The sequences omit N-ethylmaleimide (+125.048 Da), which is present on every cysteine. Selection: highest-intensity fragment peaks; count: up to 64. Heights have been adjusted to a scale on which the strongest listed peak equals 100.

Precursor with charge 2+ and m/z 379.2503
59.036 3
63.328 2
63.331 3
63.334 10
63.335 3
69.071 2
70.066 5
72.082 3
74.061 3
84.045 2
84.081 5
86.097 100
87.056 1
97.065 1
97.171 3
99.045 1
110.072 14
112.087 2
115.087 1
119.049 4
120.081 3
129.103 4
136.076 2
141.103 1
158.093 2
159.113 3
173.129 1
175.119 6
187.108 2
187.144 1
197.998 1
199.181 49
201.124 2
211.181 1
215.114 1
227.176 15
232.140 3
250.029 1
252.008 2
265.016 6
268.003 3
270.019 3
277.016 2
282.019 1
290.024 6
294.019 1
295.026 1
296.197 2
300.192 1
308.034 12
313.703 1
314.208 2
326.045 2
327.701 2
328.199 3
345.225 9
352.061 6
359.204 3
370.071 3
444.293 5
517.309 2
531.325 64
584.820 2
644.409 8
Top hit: LLSVLGR (prob. 50%) / IISVLGR (prob. 50%)
Peak labels, taking the likeliest candidate: [(72.08, "imm V"), (86.10, "imm L/I"), (112.09, "imm R-NH3"), (158.09, "y1-NH3"), (159.11, "int(SV-CO)"), (173.13, "int(LS-CO)"), (175.12, "y1"), (187.11, "int(SV)"), (199.18, "a2"), (201.12, "int(LS)"), (215.11, "y2-NH3"), (227.18, "b2"), (232.14, "y2"), (296.20, "b3-H2O"), (300.19, "int(LSV)"), (313.70, "y6-H2O 2+"), (314.21, "b3"), (328.20, "y3-NH3"), (345.23, "y3"), (444.29, "y4"), (531.33, "y5"), (644.41, "y6")]

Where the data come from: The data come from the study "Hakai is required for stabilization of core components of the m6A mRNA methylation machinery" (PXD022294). This one is from Drosophila melanogaster. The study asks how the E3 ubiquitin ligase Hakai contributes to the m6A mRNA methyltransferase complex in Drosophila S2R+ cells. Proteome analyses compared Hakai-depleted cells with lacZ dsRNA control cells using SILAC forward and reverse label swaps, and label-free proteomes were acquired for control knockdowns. Recorded for this sample: strain: S2R+; material: cells; genotype: control knockdown (lacZ dsRNA). The sample was digested using trypsin. The peptide ions were fragmented by HCD; the mass spectrometer was Q Exactive Plus.